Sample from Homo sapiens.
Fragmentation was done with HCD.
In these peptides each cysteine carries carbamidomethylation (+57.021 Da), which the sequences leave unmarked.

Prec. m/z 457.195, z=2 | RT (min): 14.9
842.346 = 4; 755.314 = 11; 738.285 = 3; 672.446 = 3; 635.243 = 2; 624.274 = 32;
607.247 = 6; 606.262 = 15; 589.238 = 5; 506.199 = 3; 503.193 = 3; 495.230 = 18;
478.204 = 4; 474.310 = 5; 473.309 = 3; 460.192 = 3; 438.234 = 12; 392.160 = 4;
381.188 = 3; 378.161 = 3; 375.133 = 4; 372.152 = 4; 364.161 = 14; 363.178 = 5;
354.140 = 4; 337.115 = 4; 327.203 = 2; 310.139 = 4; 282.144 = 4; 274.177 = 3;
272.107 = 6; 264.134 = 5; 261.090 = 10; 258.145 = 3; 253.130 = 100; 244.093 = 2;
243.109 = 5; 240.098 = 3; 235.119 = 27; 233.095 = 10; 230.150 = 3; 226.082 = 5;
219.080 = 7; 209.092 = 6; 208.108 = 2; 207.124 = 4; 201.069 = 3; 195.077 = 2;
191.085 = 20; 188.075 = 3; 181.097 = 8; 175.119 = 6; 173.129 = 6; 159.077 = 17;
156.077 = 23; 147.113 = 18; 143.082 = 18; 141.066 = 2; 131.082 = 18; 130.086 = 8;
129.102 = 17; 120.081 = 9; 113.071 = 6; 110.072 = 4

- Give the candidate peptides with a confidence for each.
  ASMENQPH, probability 99%

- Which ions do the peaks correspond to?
  - 110.072: H immonium
- 131.082: a(2)
- 141.066: b(2)-18
- 156.077: y(1)
- 159.077: b(2)
- 191.085: int SM-28
- 201.069: int SM-18
- 219.080: int SM
- 226.082: int EN-18
- 233.095: int ME-28
- 235.119: y(2)-18
- 243.109: int NQ
- 244.093: int EN
- 253.130: y(2)
- 261.090: int ME
- 272.107: b(3)-18
- 354.140: int ENQ-18
- 363.178: y(3)-18
- 364.161: y(3)-17
- 372.152: int ENQ
- 375.133: int MEN
- 378.161: y(6)^2
- 381.188: y(3)
- 478.204: y(4)-17
- 495.230: y(4)
- 503.193: int MENQ
- 606.262: y(5)-18
- 607.247: y(5)-17
- 624.274: y(5)
- 738.285: y(6)-17
- 755.314: y(6)
- 842.346: y(7)

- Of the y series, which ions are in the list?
  y1, y2, y3, y4, y5, y6 and y7.

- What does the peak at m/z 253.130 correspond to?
  Identity of m/z 253.130: y(2) - the last 2 residues (PH), charge 1+.

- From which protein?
  Fatty acid CoA ligase Acsl3 (ACSL3, O95573), residues 266 to 273.

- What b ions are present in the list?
  b2.